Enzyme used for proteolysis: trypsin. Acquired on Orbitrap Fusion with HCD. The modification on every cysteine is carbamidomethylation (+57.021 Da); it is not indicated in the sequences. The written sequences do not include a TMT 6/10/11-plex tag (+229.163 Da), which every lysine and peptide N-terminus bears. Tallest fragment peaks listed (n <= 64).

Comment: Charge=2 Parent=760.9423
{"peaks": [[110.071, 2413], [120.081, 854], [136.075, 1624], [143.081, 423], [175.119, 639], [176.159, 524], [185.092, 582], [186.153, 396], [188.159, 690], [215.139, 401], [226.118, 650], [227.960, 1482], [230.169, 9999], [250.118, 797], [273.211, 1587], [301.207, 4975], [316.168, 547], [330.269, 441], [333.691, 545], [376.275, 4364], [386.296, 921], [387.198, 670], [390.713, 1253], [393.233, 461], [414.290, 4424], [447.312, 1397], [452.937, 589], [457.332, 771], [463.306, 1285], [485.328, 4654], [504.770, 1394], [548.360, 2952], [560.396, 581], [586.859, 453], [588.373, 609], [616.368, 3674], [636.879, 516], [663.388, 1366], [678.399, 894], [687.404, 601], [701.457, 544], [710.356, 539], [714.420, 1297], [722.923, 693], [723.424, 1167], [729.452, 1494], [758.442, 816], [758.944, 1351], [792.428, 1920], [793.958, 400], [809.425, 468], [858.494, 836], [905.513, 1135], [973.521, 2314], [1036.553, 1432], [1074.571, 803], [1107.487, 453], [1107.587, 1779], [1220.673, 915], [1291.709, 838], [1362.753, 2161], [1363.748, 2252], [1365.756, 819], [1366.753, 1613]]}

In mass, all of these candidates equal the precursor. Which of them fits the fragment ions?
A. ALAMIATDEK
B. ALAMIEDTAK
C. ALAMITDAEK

Option B, ALAMIEDTAK.

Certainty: very high
Peaks accounted for: 230.169 is tag ion, 273.211 is a1, 301.207 is b1, 316.168 is int. LAM, 376.275 is y1, 386.296 is a2, 414.290 is b2, 447.312 is y2, 457.332 is a3, 485.328 is b3, 548.360 is y3, 588.373 is a4, 616.368 is b4, 663.388 is y4, 701.457 is a5, 729.452 is b5, 792.428 is y5, 858.494 is b6, 905.513 is y6, 973.521 is b7, 1036.553 is y7, 1074.571 is b8, 1107.587 is y8, 1220.673 is y9